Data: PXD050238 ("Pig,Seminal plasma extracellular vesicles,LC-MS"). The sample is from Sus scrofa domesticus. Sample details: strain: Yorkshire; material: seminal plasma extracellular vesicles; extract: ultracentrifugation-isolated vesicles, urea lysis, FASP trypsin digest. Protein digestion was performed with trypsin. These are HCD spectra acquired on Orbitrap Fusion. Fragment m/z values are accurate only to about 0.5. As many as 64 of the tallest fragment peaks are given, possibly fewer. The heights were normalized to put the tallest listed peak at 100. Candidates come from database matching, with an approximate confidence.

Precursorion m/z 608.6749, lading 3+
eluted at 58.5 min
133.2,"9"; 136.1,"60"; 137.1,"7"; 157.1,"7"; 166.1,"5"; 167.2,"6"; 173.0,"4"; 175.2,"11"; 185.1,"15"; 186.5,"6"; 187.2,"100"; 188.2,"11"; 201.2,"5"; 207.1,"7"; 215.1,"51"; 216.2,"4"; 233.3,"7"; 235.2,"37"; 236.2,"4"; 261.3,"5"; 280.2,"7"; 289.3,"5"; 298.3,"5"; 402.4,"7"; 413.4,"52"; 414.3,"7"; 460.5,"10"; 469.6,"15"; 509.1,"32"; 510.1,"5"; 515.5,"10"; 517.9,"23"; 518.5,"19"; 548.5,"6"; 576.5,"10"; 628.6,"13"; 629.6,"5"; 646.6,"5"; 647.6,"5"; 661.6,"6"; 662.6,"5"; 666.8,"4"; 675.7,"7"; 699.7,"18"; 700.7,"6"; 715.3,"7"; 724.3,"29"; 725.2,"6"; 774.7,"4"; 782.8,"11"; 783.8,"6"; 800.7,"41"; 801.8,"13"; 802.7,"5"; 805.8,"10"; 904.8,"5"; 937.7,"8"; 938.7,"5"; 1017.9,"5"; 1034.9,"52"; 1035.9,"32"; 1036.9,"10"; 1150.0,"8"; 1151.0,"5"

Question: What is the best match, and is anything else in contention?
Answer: TLYPSLDPHTALILNR (99%)

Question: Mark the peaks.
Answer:
* 136.1 = imm Y
* 175.2 = y1
* 187.2 = a2
* 215.1 = b2
* 289.3 = y2
* 402.4 = y3
* 460.5 = y8-H2O++
* 469.6 = y8++
* 509.1 = y9-H2O++
* 515.5 = y4
* 517.9 = y9++
* 628.6 = y5
* 629.6 = y5 13C
* 699.7 = y6
* 700.7 = y6 13C
* 724.3 = y13++
* 782.8 = y7-H2O
* 783.8 = y7-H2O 13C
* 800.7 = y7
* 801.8 = y7 13C
* 805.8 = y14++
* 937.7 = y8
* 938.7 = y8 13C
* 1034.9 = y9
* 1035.9 = y9 13C
* 1150.0 = y10
* 1151.0 = y10 13C